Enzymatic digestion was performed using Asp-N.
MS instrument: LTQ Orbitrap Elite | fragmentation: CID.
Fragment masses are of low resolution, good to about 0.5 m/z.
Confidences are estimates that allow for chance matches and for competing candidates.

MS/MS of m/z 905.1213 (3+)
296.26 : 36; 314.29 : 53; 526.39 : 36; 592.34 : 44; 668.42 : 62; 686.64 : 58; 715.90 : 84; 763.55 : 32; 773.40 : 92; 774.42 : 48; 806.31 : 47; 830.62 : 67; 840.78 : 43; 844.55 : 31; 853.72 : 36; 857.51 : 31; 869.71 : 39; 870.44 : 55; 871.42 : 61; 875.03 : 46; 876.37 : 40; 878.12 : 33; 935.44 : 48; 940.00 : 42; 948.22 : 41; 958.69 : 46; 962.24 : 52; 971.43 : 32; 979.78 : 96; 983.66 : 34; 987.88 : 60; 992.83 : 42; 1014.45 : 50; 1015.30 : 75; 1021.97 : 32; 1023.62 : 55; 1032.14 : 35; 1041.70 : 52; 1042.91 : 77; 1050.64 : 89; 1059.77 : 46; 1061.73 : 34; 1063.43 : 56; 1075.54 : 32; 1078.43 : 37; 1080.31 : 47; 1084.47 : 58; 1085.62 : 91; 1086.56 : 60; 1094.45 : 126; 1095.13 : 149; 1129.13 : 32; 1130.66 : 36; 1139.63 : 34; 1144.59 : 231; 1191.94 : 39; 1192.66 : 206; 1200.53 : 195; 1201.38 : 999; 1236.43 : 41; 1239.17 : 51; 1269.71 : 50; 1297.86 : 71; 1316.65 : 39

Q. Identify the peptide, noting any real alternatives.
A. DVRGELSLINSLVEETNASC[+57.0215]VIHTG
Confidence in the match: 99%
Lower-ranked matches: none in contention

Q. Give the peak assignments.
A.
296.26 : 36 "y3-H2O+"; 314.29 : 53 "y3+"; 526.39 : 36 "y5+"; 592.34 : 44 "unassigned"; 668.42 : 62 "y6-H2O+"; 686.64 : 58 "y6+"; 715.90 : 84 "unassigned"; 763.55 : 32 "b14++"; 773.40 : 92 "y7+"; 774.42 : 48 "y7+ isotope"; 806.31 : 47 "unassigned"; 830.62 : 67 "unassigned"; 840.78 : 43 "unassigned"; 844.55 : 31 "y8+"; 853.72 : 36 "unassigned"; 857.51 : 31 "unassigned"; 869.71 : 39 "unassigned"; 870.44 : 55 "b8+"; 871.42 : 61 "unassigned"; 875.03 : 46 "unassigned"; 876.37 : 40 "unassigned"; 878.12 : 33 "unassigned"; 935.44 : 48 "unassigned"; 940.00 : 42 "unassigned"; 948.22 : 41 "unassigned"; 958.69 : 46 "y9+"; 962.24 : 52 "unassigned"; 971.43 : 32 "unassigned"; 979.78 : 96 "unassigned"; 983.66 : 34 "b9+"; 987.88 : 60 "unassigned"; 992.83 : 42 "unassigned"; 1014.45 : 50 "unassigned"; 1015.30 : 75 "unassigned"; 1021.97 : 32 "unassigned"; 1023.62 : 55 "unassigned"; 1032.14 : 35 "unassigned"; 1041.70 : 52 "unassigned"; 1042.91 : 77 "unassigned"; 1050.64 : 89 "unassigned"; 1059.77 : 46 "y10+"; 1061.73 : 34 "unassigned"; 1063.43 : 56 "unassigned"; 1075.54 : 32 "unassigned"; 1078.43 : 37 "unassigned"; 1080.31 : 47 "unassigned"; 1084.47 : 58 "unassigned"; 1085.62 : 91 "b20-H2O++"; 1086.56 : 60 "unassigned"; 1094.45 : 126 "b20++"; 1095.13 : 149 "unassigned"; 1129.13 : 32 "unassigned"; 1130.66 : 36 "unassigned"; 1139.63 : 34 "unassigned"; 1144.59 : 231 "unassigned"; 1191.94 : 39 "unassigned"; 1192.66 : 206 "unassigned"; 1200.53 : 195 "b22++"; 1201.38 : 999 "unassigned"; 1236.43 : 41 "unassigned"; 1239.17 : 51 "unassigned"; 1269.71 : 50 "unassigned"; 1297.86 : 71 "b12+"; 1316.65 : 39 "unassigned"